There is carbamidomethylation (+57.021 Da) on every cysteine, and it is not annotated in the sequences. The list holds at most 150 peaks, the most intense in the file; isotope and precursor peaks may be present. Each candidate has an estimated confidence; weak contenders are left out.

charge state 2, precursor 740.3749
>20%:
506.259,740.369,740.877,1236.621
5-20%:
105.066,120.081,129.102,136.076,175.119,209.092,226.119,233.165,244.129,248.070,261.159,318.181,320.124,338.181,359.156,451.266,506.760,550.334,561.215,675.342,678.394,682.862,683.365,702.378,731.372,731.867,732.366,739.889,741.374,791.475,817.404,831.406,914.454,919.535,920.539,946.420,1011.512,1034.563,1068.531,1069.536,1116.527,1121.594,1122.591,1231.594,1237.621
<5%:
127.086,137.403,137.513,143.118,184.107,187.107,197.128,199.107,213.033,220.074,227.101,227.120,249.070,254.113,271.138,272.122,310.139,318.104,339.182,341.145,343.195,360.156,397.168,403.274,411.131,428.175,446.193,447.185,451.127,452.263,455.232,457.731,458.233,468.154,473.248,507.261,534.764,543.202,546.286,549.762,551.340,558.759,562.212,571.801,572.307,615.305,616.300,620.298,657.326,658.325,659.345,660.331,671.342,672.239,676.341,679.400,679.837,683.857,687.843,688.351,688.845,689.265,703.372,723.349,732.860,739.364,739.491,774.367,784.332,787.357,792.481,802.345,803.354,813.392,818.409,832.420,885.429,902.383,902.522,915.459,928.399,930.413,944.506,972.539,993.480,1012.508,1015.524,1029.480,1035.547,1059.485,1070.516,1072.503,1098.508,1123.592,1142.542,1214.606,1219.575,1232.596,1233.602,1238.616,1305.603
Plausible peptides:
1. DKDSDQLQVIYR | secure
Modifications: none | Monoisotopic mass: 1478.7365 Da | Matched intensity: 33% | Bonds covered: 11 of 11 | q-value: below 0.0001 | Measured neutral mass: 1478.735 Da
Annotated peaks: [(136.076, "imm Y"), (175.119, "y1"), (226.119, "b2-H2O"), (227.101, "b2-NH3"), (227.120, "b2-H2O+i"), (244.129, "b2"), (338.181, "y2"), (339.182, "y2+i"), (341.145, "b3-H2O"), (359.156, "b3"), (360.156, "b3+i"), (428.175, "b4-H2O"), (451.266, "y3"), (543.202, "b5-H2O"), (550.334, "y4"), (551.340, "y4+i"), (561.215, "b5"), (678.394, "y5"), (679.400, "y5+i"), (682.862, "y11²⁺"), (683.365, "y11²⁺+i"), (731.372, "precursor-H2O²⁺"), (731.867, "precursor-NH3²⁺"), (732.366, "precursor-NH3²⁺+i"), (791.475, "y6"), (792.481, "y6+i"), (919.535, "y7"), (920.539, "y7+i"), (930.413, "b8"), (1029.480, "b9"), (1034.563, "y8"), (1121.594, "y9"), (1122.591, "y9+i"), (1123.592, "y9+2i"), (1236.621, "y10"), (1237.621, "y10+i"), (1238.616, "y10+2i")]

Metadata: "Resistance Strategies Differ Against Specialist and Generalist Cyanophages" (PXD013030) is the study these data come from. Experimental condition: organism: Synechococcus; treatment: uninfected. The peptides come from proteins digested with trypsin. Instrument: Q Exactive (fragmentation by HCD).